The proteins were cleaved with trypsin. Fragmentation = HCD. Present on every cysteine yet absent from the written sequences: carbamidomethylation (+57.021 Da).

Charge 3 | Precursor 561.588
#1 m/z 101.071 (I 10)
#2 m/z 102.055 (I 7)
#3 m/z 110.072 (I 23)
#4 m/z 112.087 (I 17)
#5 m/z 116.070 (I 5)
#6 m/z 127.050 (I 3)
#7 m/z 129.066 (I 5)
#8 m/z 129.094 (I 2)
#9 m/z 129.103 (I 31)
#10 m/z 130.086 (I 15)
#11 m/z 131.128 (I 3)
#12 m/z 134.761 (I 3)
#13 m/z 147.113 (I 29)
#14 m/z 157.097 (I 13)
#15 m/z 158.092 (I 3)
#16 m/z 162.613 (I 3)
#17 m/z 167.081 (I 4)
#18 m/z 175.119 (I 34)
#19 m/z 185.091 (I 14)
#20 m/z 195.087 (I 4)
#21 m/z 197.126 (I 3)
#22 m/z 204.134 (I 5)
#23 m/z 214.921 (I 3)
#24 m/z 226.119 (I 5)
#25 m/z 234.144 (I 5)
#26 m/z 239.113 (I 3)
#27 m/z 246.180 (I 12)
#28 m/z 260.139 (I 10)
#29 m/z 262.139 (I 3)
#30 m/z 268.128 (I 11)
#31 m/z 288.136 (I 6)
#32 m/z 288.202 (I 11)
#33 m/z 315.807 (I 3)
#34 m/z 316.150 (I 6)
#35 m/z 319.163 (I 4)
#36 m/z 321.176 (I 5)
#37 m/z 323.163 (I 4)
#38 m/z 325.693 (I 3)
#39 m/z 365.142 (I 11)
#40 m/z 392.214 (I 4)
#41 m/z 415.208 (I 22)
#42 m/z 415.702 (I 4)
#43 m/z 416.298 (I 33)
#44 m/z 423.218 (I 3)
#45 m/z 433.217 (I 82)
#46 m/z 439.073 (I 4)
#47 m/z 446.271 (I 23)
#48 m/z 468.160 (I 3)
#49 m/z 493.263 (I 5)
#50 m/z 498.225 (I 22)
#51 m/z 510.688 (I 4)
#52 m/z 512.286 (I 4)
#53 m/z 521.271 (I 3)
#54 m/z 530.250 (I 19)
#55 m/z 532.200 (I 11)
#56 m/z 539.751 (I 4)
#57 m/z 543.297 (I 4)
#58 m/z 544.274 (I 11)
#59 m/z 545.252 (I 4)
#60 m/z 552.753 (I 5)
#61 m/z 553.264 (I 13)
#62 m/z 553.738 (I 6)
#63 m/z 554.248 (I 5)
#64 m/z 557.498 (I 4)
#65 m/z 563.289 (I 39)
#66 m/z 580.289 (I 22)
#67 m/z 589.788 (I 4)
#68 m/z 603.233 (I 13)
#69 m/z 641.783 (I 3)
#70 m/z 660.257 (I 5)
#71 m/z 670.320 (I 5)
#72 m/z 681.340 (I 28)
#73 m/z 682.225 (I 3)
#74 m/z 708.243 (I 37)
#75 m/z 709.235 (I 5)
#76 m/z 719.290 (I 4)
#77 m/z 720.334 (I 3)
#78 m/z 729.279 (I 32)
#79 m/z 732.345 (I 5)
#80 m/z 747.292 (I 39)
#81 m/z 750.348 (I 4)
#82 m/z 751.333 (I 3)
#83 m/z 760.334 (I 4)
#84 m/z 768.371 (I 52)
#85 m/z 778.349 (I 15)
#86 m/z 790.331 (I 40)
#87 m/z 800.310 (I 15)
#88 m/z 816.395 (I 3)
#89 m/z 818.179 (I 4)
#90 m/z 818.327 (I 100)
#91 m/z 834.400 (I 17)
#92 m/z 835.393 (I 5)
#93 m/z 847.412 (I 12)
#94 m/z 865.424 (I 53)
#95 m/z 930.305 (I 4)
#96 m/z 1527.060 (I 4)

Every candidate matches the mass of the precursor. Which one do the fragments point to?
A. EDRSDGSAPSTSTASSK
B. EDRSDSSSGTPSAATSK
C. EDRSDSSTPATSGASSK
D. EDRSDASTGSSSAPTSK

Final answer: A, EDRSDGSAPSTSTASSK.

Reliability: near certain, 99%
Annotated peaks: 147.113 [y1] | 234.144 [y2] | 321.176 [y3] | 392.214 [y4] | 493.263 [y5] | 580.289 [y6] | 681.340 [y7] | 768.371 [y8] | 865.424 [y9] | 433.217 [y9^2] | 641.783 [y14^2] | 603.233 [b5] | 660.257 [b6] | 747.292 [b7] | 818.327 [b8] | 129.103 [y1-H2O] | 130.086 [y1-NH3] | 847.412 [y9-H2O] | 729.279 [b7-H2O] | 365.142 [b7-H2O^2] | 800.310 [b8-H2O] | 102.055 [a1] | 719.290 [a7] | 790.331 [a8] | 157.097 [internal-PS-CO] | 167.081 [internal-PS-H2O] | 185.091 [internal-PS] | 545.252 [internal-PSTSTA] | 112.087 [imm. R-NH3]